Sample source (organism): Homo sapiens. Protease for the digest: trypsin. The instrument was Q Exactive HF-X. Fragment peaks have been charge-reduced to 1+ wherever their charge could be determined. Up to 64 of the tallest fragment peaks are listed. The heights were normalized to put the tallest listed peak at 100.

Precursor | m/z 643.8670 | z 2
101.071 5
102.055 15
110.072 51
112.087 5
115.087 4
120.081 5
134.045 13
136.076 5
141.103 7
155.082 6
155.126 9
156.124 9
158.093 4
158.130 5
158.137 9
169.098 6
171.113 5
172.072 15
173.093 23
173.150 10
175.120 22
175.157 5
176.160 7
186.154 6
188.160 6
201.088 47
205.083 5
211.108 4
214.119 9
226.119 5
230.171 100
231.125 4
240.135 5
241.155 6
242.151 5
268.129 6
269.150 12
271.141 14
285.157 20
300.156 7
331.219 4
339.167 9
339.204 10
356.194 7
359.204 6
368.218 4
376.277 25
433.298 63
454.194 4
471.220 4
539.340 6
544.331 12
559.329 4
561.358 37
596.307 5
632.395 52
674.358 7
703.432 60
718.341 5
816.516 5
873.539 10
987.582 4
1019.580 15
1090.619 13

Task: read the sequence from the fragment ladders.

In neutral form, the 2+ precursor at m/z 643.8670 has a mass of 1285.719 Da.

y ladder, starting at 19.018 for water plus a proton, read from the C-terminus:
y1 376.277: +357.259 = K(+229.16)
y2 433.298: +57.021 = G
y3 561.358: +128.060 = Q
y4 632.395: +71.037 = A
y5 703.432: +71.037 = A
y6 816.516: +113.084 = L/I
y7 873.539: +57.023 = G
y8 987.582: +114.043 = N
Final y -> MH+: 299.14 = a gap consistent with L/I + W

The b ladder begins at 1.007 (a proton) and is read from the N-terminus:
b2 201.088: +200.081 = a gap consistent with A + E
b3 300.156: +99.068 = V
b5 471.220: +171.064 = a gap consistent with G + N

So far the sequence reads [200.081]VNGLAAQGK[TMT6plex], with masses in place of the unread parts. Leu and Ile weigh the same, so both are written L.

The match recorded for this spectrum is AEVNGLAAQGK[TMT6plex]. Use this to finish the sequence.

AE weighs 200.080, for the gap of 200.081.
Peptide mass: 1285.719 Da (calculated).

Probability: 99%
Peak annotations: 376.277 = y1, 433.298 = y2, 561.358 = y3, 632.395 = y4, 703.432 = y5, 816.516 = y6, 873.539 = y7, 987.582 = y8, 201.088 = b2, 300.156 = b3, 471.220 = b5, 544.331 = y3-17, 454.194 = b5-17, 173.093 = a2, 171.113 = internal GL, 172.072 = internal NG, 214.119 = internal VN, 242.151 = internal GLA, 271.141 = internal VNG, 285.157 = internal NGL, 356.194 = internal NGLA, 101.071 = imm Q, 102.055 = imm E, 230.171 = tag ion